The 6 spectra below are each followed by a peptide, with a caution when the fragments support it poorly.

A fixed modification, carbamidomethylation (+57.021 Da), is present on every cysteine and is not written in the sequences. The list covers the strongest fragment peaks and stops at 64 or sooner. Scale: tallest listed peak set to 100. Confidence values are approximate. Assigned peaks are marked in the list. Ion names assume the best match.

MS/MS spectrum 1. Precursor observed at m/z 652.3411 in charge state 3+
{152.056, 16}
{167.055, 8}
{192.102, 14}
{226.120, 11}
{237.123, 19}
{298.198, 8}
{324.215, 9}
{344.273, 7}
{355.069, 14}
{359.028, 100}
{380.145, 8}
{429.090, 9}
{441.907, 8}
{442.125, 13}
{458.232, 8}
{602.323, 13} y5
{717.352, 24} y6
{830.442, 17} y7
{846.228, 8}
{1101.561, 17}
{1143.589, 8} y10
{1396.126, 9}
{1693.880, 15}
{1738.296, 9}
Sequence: VSDLAPQTAELIDAEINR (60%); something else (40%)

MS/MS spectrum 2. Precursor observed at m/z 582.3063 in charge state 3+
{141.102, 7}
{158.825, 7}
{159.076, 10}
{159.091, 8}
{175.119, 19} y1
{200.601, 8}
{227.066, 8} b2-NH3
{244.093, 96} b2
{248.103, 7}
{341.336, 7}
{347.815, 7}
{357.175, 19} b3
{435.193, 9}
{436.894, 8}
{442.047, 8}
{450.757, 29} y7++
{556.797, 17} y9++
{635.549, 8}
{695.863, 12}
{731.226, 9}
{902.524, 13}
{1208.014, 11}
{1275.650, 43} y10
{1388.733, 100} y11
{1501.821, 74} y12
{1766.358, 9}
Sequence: DQIIYPDRPLDMIR (90%)
Mods: none
Monoisotopic mass: 1743.8978 Da
Matched intensity: 73%

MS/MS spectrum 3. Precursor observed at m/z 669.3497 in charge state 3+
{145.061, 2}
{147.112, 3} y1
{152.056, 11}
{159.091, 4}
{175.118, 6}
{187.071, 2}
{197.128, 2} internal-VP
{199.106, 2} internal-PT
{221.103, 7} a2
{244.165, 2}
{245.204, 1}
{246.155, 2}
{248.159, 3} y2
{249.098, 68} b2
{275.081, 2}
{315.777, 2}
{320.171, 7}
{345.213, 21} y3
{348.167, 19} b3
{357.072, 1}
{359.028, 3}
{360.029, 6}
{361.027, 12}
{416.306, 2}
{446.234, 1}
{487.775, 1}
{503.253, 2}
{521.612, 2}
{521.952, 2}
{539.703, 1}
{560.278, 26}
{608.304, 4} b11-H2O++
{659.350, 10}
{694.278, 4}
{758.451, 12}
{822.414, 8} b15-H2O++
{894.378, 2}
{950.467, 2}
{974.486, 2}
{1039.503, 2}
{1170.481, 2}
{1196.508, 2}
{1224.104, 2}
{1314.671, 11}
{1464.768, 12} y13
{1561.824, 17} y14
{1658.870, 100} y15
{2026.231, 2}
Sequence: [Gln->pyro-Glu]-QHVPPPPRPEDLSEVPTK (90%)
Mods: cyclisation to pyroglutamate on the N-terminus
Monoisotopic mass: 2005.0269 Da
Matched intensity: 64%

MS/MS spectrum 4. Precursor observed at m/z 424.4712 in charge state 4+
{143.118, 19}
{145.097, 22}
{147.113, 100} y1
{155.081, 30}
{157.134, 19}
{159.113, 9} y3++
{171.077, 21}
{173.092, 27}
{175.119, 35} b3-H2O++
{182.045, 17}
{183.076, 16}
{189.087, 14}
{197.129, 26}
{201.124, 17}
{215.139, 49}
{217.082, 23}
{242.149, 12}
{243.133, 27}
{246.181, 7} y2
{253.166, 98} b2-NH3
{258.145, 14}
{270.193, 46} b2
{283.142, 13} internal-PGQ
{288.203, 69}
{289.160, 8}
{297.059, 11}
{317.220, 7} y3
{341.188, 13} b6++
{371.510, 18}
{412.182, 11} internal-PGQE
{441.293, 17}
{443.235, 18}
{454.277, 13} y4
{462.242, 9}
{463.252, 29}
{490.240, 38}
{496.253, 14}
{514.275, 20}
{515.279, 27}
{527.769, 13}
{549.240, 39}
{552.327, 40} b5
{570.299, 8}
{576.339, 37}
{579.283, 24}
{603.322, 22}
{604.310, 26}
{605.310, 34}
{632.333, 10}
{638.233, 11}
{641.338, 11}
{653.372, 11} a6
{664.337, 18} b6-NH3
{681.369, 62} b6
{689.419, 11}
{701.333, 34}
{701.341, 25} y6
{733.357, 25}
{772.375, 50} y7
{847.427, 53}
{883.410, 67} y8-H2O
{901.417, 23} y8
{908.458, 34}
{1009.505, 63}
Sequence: LRPGQEIEASCHAVK (99%)
Mods: only the fixed ones
Monoisotopic mass: 1693.8570 Da
Matched intensity: 37%

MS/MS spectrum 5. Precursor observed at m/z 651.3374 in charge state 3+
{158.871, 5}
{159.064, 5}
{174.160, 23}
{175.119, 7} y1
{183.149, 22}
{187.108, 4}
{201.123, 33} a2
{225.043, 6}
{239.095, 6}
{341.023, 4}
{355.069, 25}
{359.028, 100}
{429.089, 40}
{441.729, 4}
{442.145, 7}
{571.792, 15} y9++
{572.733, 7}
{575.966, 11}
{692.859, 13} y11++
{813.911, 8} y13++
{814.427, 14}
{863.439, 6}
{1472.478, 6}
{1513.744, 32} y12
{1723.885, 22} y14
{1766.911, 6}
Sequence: DIPLELEPELEVDERR (90%)
Mods: none
Monoisotopic mass: 1950.9898 Da
Matched intensity: 30%

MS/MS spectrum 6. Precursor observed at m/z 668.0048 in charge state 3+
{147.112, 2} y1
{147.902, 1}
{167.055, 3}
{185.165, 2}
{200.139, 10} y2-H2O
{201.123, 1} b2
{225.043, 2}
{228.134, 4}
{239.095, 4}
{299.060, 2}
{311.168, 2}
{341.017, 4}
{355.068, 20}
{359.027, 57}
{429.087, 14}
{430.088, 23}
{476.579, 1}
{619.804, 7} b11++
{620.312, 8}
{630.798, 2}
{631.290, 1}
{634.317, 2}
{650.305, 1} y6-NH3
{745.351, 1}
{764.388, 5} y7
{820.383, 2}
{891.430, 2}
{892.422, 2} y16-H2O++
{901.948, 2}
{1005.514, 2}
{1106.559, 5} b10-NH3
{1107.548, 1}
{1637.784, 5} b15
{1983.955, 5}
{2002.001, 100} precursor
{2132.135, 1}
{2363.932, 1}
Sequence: LSTVRVSQHDDPTSNFAK (60%); something else (40%)

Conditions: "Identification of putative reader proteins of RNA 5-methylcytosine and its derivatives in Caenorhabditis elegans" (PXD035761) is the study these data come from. The sample derives from Caenorhabditis elegans. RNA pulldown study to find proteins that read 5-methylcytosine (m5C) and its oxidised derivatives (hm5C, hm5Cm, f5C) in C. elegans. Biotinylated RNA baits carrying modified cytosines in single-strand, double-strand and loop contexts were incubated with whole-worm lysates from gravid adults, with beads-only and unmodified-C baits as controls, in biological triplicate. The digestion used trypsin. The measurements were made on Q Exactive. Note that fragments of known charge are reported as if singly charged.